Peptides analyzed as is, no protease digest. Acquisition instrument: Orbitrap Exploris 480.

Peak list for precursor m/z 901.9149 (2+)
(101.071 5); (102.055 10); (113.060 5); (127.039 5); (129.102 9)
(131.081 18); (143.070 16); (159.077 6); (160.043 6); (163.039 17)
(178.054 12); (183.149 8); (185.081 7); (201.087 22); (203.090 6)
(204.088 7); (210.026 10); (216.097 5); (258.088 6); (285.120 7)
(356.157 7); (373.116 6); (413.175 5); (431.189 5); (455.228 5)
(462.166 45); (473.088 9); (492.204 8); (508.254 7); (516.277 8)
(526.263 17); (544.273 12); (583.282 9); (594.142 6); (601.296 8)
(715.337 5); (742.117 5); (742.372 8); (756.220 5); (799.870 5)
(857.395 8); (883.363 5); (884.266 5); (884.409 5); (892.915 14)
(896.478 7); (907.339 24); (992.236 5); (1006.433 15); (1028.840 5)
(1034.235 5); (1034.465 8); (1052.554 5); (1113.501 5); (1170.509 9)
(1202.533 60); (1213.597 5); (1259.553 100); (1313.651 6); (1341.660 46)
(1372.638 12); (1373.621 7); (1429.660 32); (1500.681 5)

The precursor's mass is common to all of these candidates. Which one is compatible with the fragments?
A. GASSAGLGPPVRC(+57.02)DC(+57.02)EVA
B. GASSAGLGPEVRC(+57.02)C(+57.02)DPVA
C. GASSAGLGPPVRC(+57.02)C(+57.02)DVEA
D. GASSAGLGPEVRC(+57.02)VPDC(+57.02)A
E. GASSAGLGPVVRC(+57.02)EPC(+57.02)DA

GASSAGLGPVVRC(+57.02)EPC(+57.02)DA (E). Ion types: b and y; matched: 11 for A, 11 for B, 11 for C, 13 for D and 15 for E.

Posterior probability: 99%
Fragment ions: 462.166 (y4) | 907.339 (y7) | 1202.533 (y10) | 1259.553 (y11) | 1372.638 (y12) | 1429.660 (y13) | 715.337 (y13^2) | 216.097 (b3) | 431.189 (b6) | 544.273 (b7) | 601.296 (b8) | 896.478 (b11) | 1341.660 (b14) | 799.870 (b16^2) | 857.395 (b17^2) | 285.120 (b4-H2O) | 356.157 (b5-H2O) | 413.175 (b6-H2O) | 526.263 (b7-H2O) | 583.282 (b8-H2O) | 101.071 (a2) | 516.277 (a7) | 892.915 (precursor-H2O^2) | 131.081 (internal AS-CO) | 159.077 (internal AS) | 373.116 (internal PC(+57.02)D) | 102.055 (imm E)